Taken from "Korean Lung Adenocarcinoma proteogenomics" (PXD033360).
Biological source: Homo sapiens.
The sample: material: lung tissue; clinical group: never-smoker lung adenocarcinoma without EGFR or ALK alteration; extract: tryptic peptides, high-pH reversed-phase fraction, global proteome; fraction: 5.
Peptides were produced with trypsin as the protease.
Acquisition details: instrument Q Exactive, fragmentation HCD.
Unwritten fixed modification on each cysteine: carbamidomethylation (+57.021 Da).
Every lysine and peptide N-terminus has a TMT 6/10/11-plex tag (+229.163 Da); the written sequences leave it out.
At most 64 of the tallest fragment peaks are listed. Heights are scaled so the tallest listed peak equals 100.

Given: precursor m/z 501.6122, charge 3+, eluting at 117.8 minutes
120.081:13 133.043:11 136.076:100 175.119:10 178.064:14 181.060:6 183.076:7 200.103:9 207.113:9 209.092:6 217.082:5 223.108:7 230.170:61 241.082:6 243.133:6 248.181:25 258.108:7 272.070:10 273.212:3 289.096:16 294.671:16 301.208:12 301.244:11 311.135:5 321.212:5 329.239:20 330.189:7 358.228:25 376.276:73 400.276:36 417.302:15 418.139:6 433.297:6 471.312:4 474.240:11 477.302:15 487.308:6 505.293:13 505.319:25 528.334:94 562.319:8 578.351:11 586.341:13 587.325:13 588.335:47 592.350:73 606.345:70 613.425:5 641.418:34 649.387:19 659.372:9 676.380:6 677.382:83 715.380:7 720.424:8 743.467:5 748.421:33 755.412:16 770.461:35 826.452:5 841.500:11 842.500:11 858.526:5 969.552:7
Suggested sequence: AGFTAAYSEK
Chance of being right: 0.99
Modified residues: only the fixed ones | Formula: C63[13C]8H109N13[15N]2O20 | Monoisotopic mass: 1501.8182 Da | Bonds covered: 9 of 9 | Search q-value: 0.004 | Protein: Cation-independent mannose-6-phosphate receptor (IGF2R, P11717) | Position in protein: 1536-1545 | Species: Homo sapiens | Neutral mass: 1501.815 Da
Identified fragments:
  376.276 y1
  505.319 y2
  592.350 y3
  755.412 y4
  826.452 y5
  301.208 b1
  358.228 b2
  505.293 b3
  606.345 b4
  677.382 b5
  748.421 b6
  487.308 y2-H2O
  588.335 b4-H2O
  659.372 b5-H2O
  273.212 a1
  477.302 a3
  578.351 a4
  649.387 a5
  720.424 a6
  217.082 SE internal
  120.081 imm. F
  136.076 imm. Y
  230.170 cleaved tag